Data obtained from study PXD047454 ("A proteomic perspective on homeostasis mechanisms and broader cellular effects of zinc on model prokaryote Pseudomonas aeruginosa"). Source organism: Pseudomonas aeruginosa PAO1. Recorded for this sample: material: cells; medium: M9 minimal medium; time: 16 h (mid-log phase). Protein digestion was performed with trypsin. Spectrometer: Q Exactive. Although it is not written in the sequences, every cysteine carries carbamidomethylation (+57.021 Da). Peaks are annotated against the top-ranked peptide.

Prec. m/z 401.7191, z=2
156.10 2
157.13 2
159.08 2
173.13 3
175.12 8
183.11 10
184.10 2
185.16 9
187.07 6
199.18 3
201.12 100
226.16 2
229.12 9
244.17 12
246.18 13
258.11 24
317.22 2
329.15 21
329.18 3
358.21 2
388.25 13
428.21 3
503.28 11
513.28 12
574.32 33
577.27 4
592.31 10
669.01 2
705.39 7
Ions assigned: 246.18 = y2 +VK | 317.22 = y3 +A | 388.25 = y4 +A | 503.28 = y5 +D | 574.32 = y6 +A | 229.12 = b2 +DL | 201.12 = a2 | 159.08 = int(AD-CO) | 187.07 = int(AD) | 258.11 = int(ADA) | 329.15 = int(ADAA)
Top candidate: DLADAAVK (99%)
Mods: none
Precursor mass error: +0.5 ppm
Explained intensity: 71%
Cleavages seen: 5 of 7
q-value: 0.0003
Species: Pseudomonas aeruginosa
Neutral mass: 801.424 Da
Residues the ladder does not order: D1-L2, V7-K8